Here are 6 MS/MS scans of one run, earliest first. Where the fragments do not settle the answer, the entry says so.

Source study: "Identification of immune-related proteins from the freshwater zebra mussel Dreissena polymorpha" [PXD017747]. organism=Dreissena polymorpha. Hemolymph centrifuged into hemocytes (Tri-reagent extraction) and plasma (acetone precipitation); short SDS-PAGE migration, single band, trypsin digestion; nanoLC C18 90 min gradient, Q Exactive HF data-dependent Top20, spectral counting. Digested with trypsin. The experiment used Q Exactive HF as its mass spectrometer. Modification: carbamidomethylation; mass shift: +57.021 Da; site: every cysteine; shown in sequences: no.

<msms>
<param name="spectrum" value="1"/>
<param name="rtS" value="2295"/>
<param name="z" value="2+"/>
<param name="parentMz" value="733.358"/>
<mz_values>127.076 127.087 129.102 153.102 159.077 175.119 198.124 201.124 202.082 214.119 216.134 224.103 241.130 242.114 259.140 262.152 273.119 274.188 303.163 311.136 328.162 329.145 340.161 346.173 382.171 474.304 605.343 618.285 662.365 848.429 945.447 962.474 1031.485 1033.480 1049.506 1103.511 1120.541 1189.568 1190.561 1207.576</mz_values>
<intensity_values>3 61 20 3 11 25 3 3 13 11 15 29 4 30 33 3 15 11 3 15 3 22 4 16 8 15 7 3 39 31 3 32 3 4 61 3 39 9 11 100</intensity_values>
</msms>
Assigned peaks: y1 +R = 175.119, y2 +V = 274.188, y4 +SI = 474.304, y5 +M = 605.343, y6 +G = 662.365, y8 +DA = 848.429, y9 +N = 962.474, y10 +S = 1049.506, y11 +A = 1120.541, y12 +S = 1207.576, b2 +SK(+43.01) = 259.140, b3 +S = 346.173, b6 +ASN = 618.285, y9-17 = 945.447, y11-17 = 1103.511, y12-18 = 1189.568, b2-18 = 241.130, b2-17 = 242.114, b3-18 = 328.162, b3-17 = 329.145, SA internal = 159.077, SI internal = 201.124, SN internal = 202.082, ASN internal = 273.119
Match: SK(+43.01)SASNDAGMSIVR
Match confidence: 90%
Modified residues: carbamylation on K2; Calculated monoisotopic mass: 1464.6991 Da; Intensity explained: 73%; Observed mass: 1464.701 Da; Order not shown by the fragments: S1-K2, D7-A8, S11-I12

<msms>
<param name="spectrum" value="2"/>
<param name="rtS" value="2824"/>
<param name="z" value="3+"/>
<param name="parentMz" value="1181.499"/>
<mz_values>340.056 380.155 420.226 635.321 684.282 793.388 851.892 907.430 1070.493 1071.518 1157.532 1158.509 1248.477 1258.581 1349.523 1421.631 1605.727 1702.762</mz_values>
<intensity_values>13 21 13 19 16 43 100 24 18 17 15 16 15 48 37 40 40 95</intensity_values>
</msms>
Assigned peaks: y3 +CLK = 420.226, y5 +NT = 635.321, y7 +SA = 793.388, y8 +N = 907.430, y9 +Y = 1070.493, y10 +S = 1157.532, y11 +T = 1258.581, y12 +Y = 1421.631, y14 +PS = 1605.727, y15 +P = 1702.762, y15(2+) = 851.892, b6-17 = 684.282
Match: QTVENENN(+0.98)FCEGEKCPPSYTSYNSANTCLK
Match confidence: 30%
Not ruled out: QTVENEN(+0.98)NFCEGEKCPPSYTSYNSANTCLK (25%); QTVEN(+0.98)ENNFCEGEKCPPSYTSYNSANTCLK (20%); Q(+0.98)TVENENNFCEGEKCPPSYTSYNSANTCLK (10%)
Observed mass: 3541.475 Da

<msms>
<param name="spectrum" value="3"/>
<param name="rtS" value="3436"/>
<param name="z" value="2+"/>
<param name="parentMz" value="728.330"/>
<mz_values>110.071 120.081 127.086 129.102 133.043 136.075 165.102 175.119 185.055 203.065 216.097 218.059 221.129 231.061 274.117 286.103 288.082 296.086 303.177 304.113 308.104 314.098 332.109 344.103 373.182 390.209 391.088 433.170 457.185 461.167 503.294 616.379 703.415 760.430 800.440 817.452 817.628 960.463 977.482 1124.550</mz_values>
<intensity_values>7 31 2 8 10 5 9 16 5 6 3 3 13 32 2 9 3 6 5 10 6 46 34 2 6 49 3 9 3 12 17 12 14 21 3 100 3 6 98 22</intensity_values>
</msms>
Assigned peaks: y1 +R = 175.119, y2 +Q = 303.177, y3 +S = 390.209, y4 +I = 503.294, y5 +L = 616.379, y6 +S = 703.415, y7 +G = 760.430, y8 +G = 817.452, y9 +C = 977.482, y10 +F = 1124.550, b2 +GE(+43.99) = 231.061, b3 +T = 332.109, y3-17 = 373.182, y9-17 = 960.463, b3-18 = 314.098, b4-18 = 461.167, a2 = 203.065, a3 = 304.113, SQ internal = 216.097, CG internal = 218.059, FC internal = 308.104, F immonium = 120.081, C(cam) immonium = 133.043
Match: GE(+43.99)TFCGGSLISQR
Match confidence: 90%
Modified residues: carboxylation on E2; Calculated monoisotopic mass: 1454.6460 Da; Intensity explained: 86%; Observed mass: 1454.645 Da; Order not shown by the fragments: G1-E2

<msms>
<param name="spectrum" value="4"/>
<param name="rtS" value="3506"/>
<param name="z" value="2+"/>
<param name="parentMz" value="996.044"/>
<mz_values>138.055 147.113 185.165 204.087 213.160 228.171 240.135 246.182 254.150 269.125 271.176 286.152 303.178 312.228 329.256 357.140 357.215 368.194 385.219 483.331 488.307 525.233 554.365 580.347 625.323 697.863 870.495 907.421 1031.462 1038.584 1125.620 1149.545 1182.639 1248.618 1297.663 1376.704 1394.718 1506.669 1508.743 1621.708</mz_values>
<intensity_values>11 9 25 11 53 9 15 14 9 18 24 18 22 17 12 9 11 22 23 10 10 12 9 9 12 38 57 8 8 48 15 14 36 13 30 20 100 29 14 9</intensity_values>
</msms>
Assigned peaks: none
Match: no confident match
Observed mass: 1990.073 Da

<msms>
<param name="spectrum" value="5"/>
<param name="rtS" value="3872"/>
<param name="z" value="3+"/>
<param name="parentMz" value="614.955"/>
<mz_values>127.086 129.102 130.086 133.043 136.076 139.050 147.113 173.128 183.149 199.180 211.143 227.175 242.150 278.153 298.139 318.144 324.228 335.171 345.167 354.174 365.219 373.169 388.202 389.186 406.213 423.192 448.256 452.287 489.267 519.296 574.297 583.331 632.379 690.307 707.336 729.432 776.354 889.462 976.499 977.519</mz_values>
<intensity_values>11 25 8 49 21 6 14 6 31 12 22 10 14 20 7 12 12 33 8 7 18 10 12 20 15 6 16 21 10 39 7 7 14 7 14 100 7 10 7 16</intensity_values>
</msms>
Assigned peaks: y1 +K = 147.113, y2 +M = 278.153, y3 +Q = 406.213, y4 +L = 519.296, y5 +I = 632.379, y6 +P = 729.432, y6(2+) = 365.219, y7 +C = 889.462, y8 +S = 976.499, b2 +YK(+43.01) = 335.171, b3 +L = 448.256, b6 +GSD = 707.336, b6(2+) = 354.174, y1-18 = 129.102, y1-17 = 130.086, y3-18 = 388.202, y3-17 = 389.186, b2-17 = 318.144, b5-18 = 574.297, b6-17 = 690.307, b6-18(2+) = 345.167, PI-28 internal = 183.149, IL-28 internal = 199.180, PI internal = 211.143, IL internal = 227.175, LQ internal = 242.150, PIL internal = 324.228, LGSD internal = 373.169, PILQ internal = 452.287, C(cam) immonium = 133.043, Y immonium = 136.076
Match: YK(+43.01)LGSDCSCPILQMK
Match confidence: 50%
Not ruled out: (+43.01)-YKLGSDCSCPILQMK (35%)
Same sequence; the site is what is uncertain.
Observed mass: 1841.843 Da

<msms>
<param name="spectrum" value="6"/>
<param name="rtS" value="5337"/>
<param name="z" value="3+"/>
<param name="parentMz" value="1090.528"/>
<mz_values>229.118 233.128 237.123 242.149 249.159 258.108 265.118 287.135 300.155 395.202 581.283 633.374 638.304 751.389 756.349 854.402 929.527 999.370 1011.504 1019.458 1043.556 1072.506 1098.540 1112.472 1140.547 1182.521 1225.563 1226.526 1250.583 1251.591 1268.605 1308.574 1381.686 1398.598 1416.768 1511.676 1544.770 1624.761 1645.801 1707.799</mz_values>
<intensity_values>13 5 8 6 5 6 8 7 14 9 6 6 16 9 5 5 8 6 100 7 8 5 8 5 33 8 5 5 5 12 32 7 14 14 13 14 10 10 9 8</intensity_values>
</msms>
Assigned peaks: none
Match: not identified
Observed mass: 3268.562 Da